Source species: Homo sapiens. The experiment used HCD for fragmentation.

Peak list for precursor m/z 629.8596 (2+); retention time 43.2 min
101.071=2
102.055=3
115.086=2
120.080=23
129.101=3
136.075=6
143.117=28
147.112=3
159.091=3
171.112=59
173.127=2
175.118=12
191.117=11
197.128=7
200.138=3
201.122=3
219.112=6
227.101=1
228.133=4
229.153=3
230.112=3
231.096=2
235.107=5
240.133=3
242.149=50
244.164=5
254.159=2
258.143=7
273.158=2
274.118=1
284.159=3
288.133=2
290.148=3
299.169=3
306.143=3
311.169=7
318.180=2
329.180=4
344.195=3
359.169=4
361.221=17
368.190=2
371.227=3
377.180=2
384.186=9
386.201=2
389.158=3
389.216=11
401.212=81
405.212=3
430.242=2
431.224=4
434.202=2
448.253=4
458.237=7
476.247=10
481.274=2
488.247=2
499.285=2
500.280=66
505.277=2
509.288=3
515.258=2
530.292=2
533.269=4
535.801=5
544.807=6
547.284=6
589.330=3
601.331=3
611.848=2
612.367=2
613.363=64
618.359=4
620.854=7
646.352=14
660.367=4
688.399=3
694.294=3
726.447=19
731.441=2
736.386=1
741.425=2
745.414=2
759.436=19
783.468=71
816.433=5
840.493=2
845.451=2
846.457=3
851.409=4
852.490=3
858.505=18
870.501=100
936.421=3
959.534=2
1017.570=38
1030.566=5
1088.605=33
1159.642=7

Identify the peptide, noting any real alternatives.
1) VAAFSGLIVPER, 99%

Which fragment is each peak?
102.06: Imm-E | 120.08: Imm-F | 143.12: a2 | 171.11: b2 | 175.12: y1 | 191.12: int. AF-CO | 197.13: int. VP | 219.11: int. AF | 227.10: int. PE | 235.11: int. FS | 240.13: int. SGL-H2O | 242.15: b3 | 258.14: int. SGL | 288.13: int. AFS-H2O | 290.15: int. AAF | 306.14: int. AFS | 361.22: a4 | 371.23: int. SGLI | 377.18: int. AAFS | 384.19: y3-NH3 | 389.22: b4 | 401.21: y3 | 405.21: int. FSGL | 448.25: a5 | 458.24: b5-H2O | 476.25: b5 | 500.28: y4 | 505.28: a6 | 509.29: y9 2+ | 515.26: b6-H2O | 533.27: b6 | 535.80: y10-H2O 2+ | 544.81: y10 2+ | 613.36: y5 | 618.36: a7 | 620.85: parent-H2O 2+ | 646.35: b7 | 726.45: y6 | 731.44: a8 | 741.43: b8-H2O | 759.44: b8 | 783.47: y7 | 840.49: b9-H2O | 852.49: y8-H2O | 858.51: b9 | 870.50: y8 | 1017.57: y9 | 1088.61: y10 | 1159.64: y11

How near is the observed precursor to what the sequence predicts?
The expected m/z is 629.8613, making the error -2.8 ppm.

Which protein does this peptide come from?
Attractin (ATRN, O75882), residues 199 to 210.

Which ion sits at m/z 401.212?
The signal at m/z 401.212 corresponds to y3, namely the last 3 residues (PER), charge 1+.

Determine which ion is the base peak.
The peak at m/z 870.501 is y8: the last 8 residues (SGLIVPER), charge 1+.